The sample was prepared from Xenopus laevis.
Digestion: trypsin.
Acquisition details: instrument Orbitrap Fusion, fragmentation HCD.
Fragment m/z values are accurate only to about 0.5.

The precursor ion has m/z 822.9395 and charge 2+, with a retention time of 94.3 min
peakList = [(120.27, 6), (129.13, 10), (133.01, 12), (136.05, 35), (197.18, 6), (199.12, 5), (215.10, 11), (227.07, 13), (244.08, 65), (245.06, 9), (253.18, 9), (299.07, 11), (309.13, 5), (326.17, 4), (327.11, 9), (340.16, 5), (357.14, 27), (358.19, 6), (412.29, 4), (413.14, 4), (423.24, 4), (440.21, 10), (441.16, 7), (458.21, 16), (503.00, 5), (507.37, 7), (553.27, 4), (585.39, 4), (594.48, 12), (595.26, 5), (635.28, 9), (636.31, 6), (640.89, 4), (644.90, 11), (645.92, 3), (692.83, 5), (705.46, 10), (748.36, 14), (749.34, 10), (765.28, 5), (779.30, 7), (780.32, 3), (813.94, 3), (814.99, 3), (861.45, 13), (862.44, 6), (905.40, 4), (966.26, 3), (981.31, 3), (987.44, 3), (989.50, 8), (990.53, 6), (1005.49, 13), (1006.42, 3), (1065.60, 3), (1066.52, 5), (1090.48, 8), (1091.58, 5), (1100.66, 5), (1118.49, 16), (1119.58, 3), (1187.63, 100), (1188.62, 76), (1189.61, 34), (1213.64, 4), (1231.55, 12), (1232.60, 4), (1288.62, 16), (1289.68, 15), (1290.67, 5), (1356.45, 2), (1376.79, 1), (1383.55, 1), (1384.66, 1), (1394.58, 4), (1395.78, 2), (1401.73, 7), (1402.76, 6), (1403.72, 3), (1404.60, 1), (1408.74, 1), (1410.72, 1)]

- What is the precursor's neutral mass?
  Computed: 1643.864 Da. Method: (m/z − 1.00728) × 2.

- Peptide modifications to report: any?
  No, none.

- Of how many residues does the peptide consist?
  Its length is 14 residues.

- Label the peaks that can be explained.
  y4 507.37 | y5 635.28 | y6 748.36 | y7 861.45 | y8 989.50 | y9 1090.48 | y10 1187.63 | y10++ 594.48 | y11 1288.62 | y11++ 644.90 | y12 1401.73 | b2 244.08 | b3 357.14 | b4 458.21 | b2-NH3 227.07 | b3-NH3 340.16 | b4-H2O 440.21 | precursor-H2O++ 813.94 | b3 M+1 358.19 | y7 M+1 862.44 | y8 M+1 990.53 | y9 M+1 1091.58 | y10 M+1 1188.62 | y11 M+1 1289.68 | y12 M+1 1402.76

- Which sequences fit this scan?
  1. DQLTPTQILQNFAR - 0.99

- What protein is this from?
  Myoferlin isoform X1 (myof.L, A0A8J0T9Y7), residues 1699 to 1712; the same sequence is also encoded elsewhere (other genes: 2).

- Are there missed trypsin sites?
  None were missed.

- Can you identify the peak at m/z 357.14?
  The peak at m/z 357.14 belongs to b3, i.e. the first 3 residues (DQL), charge 1+.